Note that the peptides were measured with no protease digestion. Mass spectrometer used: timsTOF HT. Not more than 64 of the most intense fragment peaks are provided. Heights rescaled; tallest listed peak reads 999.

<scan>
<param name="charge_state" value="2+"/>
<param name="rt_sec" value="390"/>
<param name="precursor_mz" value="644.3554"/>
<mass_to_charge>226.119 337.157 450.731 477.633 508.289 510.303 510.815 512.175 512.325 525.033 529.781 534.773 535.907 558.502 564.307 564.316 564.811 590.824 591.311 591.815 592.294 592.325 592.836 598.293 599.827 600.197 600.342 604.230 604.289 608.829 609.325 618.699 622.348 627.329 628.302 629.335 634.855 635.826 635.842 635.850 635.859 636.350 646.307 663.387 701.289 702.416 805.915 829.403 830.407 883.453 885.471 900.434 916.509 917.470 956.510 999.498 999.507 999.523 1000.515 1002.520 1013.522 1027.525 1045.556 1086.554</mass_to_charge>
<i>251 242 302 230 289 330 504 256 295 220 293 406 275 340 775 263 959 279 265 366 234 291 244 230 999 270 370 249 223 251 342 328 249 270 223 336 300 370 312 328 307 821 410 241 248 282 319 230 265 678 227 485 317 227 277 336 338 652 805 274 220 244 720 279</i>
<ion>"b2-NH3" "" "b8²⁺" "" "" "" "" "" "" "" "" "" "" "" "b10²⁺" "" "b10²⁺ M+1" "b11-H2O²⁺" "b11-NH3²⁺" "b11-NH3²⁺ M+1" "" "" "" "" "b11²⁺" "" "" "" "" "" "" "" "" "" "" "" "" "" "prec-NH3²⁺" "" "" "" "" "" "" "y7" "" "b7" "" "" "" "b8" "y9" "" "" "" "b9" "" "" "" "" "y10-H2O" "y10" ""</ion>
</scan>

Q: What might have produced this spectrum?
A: NKEDVDKAVKAA - 99%

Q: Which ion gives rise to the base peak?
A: m/z 599.827 corresponds to b11²⁺, i.e. the first 11 residues (NKEDVDKAVKA), charge 2+.

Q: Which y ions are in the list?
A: y7, y9 and y10.